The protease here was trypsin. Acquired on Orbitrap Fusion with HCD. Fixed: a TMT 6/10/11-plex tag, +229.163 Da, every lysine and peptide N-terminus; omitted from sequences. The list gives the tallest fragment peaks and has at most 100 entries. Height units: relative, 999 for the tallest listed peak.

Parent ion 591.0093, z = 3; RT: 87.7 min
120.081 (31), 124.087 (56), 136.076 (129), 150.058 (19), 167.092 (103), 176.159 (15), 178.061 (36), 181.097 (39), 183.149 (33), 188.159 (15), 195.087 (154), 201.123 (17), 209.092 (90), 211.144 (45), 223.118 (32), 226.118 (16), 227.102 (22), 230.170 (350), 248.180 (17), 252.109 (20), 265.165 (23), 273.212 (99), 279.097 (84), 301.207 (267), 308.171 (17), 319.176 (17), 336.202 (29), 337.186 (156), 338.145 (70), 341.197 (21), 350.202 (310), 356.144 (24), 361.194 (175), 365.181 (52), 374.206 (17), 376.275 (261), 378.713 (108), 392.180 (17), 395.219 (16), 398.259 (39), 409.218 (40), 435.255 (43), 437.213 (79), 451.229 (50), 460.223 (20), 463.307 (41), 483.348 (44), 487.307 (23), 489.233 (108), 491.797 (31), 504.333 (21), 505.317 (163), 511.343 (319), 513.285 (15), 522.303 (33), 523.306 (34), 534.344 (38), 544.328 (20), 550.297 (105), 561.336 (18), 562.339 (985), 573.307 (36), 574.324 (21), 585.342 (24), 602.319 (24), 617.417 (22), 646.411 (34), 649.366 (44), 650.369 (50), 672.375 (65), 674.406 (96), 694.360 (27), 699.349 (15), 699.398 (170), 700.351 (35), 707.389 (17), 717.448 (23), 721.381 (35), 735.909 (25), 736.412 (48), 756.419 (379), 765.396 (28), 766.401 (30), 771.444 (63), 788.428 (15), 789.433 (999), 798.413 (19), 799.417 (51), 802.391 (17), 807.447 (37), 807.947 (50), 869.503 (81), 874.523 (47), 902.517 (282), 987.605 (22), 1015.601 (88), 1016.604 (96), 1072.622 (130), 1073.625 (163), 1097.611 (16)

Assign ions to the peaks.
376.275 (y1 +K) | 505.317 (y2 +E) | 562.339 (y3 +G) | 699.398 (y4 +H) | 350.202 (y4²⁺) | 756.419 (y5 +G) | 378.713 (y5²⁺) | 869.503 (y6 +L) | 435.255 (y6²⁺) | 491.797 (y7²⁺ +L) | 1097.611 (y8 +D) | 735.909 (y11²⁺ +PLY) | 301.207 (b1 +A) | 398.259 (b2 +P) | 511.343 (b3 +L) | 674.406 (b4 +Y) | 789.433 (b5 +D) | 902.517 (b6 +L) | 1015.601 (b7 +L) | 1072.622 (b8 +G) | 487.307 (y2-H2O) | 544.328 (y3-H2O) | 341.197 (y4-H2O²⁺) | 273.212 (a1) | 483.348 (a3) | 646.411 (a4) | 874.523 (a6) | 987.605 (a7) | 167.092 (internal-GH-CO) | 183.149 (internal-PL-CO) | 195.087 (internal-GH) | 211.144 (internal-PL) | 252.109 (internal-GHG) | 279.097 (internal-YD) | 308.171 (internal-LGH) | 374.206 (internal-PLY) | 392.180 (internal-LYD) | 489.233 (internal-PLYD) | 602.319 (internal-PLYDL) | 136.076 (Imm-Y) | 230.170 (intact tag) | 1016.604 (b7 13C) | 1073.625 (b8 13C)

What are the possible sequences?
APLYDLLGHGEK (0.99)

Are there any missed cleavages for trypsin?
No.